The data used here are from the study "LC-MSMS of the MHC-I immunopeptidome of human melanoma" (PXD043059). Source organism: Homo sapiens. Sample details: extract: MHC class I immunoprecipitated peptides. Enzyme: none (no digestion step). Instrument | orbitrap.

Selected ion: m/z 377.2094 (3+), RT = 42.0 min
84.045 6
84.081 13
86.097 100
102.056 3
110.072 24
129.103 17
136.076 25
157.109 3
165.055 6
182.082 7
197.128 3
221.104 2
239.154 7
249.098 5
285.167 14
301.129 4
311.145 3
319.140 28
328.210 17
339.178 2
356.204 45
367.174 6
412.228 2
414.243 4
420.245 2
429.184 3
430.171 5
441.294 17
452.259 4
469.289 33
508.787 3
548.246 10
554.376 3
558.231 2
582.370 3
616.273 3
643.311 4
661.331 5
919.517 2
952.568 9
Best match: RQALLTQHY
Certainty: very strong, 99%
Formula: C50H80N16O14
Theoretical neutral mass: 1128.6040 Da
Intensity explained: 79%
Bond coverage: 6 of 8
Species: Homo sapiens
Precursor neutral mass: 1128.606 Da
Residues the ladder does not order: R1-Q2, T6-Q7
Peak labels:
182.082,y1
319.140,y2
548.246,y4
661.331,y5
285.167,b2
356.204,b3
469.289,b4
582.370,b5
301.129,y2-H2O
430.171,y3-NH3
339.178,b3-NH3
452.259,b4-NH3
328.210,a3
441.294,a4
554.376,a5
367.174,int TQH
84.045,immonium Q-NH3
86.097,immonium L/I
110.072,immonium H
136.076,immonium Y